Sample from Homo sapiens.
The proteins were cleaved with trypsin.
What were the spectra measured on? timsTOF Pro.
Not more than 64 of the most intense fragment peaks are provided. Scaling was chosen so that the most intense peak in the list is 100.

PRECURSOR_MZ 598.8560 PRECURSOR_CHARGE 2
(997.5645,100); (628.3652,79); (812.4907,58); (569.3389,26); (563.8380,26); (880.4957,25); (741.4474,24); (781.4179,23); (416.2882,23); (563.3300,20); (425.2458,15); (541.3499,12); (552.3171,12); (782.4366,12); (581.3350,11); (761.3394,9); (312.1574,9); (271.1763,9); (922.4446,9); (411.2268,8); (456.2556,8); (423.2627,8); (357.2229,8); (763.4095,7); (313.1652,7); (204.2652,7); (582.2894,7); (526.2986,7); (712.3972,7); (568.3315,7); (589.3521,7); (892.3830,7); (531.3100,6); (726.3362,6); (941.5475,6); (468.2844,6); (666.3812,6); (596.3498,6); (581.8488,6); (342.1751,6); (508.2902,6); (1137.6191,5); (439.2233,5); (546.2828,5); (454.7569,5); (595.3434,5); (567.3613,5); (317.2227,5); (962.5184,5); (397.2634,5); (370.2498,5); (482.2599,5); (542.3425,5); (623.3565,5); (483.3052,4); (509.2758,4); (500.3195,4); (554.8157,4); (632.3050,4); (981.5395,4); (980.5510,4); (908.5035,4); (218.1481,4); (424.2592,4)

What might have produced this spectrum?
AKGQALPDVVAK, probability 99%

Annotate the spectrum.
  218.1481 y2
  317.2227 y3
  416.2882 y4
  531.3100 y5
  628.3652 y6
  741.4474 y7
  812.4907 y8
  997.5645 y10
  563.3300 y11 2+
  456.2556 b5
  569.3389 b6
  666.3812 b7
  781.4179 b8
  880.4957 b9
  980.5510 y10-NH3
  554.8157 y11-NH3 2+
  439.2233 b5-NH3
  552.3171 b6-NH3
  763.4095 b8-H2O
  962.5184 b10-NH3
  482.2599 int PDVVA

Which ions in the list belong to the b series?
b5, b6, b7, b8 and b9.